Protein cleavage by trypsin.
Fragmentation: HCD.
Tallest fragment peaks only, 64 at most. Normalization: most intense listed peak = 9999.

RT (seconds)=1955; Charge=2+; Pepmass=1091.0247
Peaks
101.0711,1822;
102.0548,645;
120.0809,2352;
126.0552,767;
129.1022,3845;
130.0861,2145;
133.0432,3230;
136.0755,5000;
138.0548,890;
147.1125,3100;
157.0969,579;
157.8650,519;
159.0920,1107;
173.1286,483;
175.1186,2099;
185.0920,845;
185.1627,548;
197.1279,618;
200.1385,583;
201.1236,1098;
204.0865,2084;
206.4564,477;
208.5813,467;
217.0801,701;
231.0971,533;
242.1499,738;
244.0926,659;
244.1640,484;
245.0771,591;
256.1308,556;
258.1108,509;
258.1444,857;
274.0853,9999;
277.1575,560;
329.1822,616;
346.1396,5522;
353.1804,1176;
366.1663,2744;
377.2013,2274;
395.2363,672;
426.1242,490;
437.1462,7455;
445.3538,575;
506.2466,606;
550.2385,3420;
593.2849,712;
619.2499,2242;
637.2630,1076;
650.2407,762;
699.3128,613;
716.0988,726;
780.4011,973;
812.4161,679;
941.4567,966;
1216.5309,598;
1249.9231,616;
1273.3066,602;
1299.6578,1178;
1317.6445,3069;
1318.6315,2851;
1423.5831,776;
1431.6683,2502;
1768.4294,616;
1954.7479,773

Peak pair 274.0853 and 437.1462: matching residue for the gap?
Gap of 163.0609 observed, consistent with residue mass 163.0633 for tyrosine (Y).

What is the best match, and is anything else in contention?
1) [Acetyl]-AC[Carbamidomethyl]YLSINPQKDETLETEK [99%]

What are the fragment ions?
b(2) 274.0853, b(3) 437.1462, imm(Y) 136.0755, y(1)-18 129.1022, b(4) 550.2385, imm(C(cam)) 133.0432, y(1) 147.1125, y(11) 1317.6445, y(12) 1431.6683, y(3) 377.2013, b(5)-18 619.2499, y(1)-17 130.0861, imm(Q) 101.0711, y(11)-18 1299.6578, int LS 201.1236, b(5) 637.2630, y(2)-18 258.1444, int DE-28 217.0801, imm(E) 102.0548, y(4) 506.2466, int DE 245.0771, int ET 231.0971, int LS-28 173.1286

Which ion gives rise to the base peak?
It is b(2) at m/z 274.0853: the first 2 residues (AC), charge 1+.